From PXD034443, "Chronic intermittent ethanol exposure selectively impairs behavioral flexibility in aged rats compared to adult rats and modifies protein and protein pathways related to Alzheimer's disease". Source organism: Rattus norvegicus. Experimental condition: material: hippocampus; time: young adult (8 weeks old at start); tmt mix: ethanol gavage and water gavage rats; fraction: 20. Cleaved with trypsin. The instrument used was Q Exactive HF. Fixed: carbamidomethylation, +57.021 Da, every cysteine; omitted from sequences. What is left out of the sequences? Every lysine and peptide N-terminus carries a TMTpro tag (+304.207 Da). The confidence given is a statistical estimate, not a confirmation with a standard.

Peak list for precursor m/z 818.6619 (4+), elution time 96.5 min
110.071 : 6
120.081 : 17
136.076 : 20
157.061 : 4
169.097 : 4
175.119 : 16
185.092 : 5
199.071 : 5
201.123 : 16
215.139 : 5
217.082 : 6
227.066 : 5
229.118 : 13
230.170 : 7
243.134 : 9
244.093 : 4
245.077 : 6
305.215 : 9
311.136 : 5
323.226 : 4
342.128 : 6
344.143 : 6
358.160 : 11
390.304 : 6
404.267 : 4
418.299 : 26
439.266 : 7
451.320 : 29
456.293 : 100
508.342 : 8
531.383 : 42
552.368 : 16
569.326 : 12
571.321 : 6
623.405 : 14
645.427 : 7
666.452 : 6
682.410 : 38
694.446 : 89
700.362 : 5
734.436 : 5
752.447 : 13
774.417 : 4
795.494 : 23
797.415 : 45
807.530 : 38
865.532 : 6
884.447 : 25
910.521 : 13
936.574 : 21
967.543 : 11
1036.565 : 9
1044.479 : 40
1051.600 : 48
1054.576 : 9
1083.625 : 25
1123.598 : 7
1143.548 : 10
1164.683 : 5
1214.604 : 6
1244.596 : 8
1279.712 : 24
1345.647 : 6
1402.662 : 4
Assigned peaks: 456.293: y4+ | 694.446: b3+ | 1051.600: b6+ | 797.415: y7+ | 531.383: b2+ | 1044.479: y9+ | 807.530: b4+ | 418.299: b1+ | 884.447: y8+ | 1279.712: b8+ | 936.574: b5+ | 136.076: Y immonium | 175.119: y1+ | 201.123: internal LS | 229.118: internal DL | 358.160: internal LED | 1143.548: y10+ | 305.215: tag ion | 243.134: internal LE | 1244.596: y11+ | 439.266: y4-NH3+ | 342.128: internal PED | 344.143: internal DLD | 571.321: y5+ | 390.304: a1+ | 666.452: a3+ | 245.077: internal ED | 1345.647: y12+ | 217.082: internal SE | 185.092: internal SP | 1164.683: b7+ | 700.362: y6+ | 215.139: internal LE-CO | 199.071: internal SE-H2O | 227.066: internal ED-H2O | 1402.662: y13+ | 169.097: internal PA
Proposed sequence: ILYLEDLDLSSSESGTTVCSPEDPALR
Assignment confidence: 99%
Chemical formula: C134[13C]7H228N32[15N]2O52S; Theoretical neutral mass: 3270.6138 Da; Mass error: +1.4 ppm; Residues whose order the peaks leave open: L9-S14, P24-L26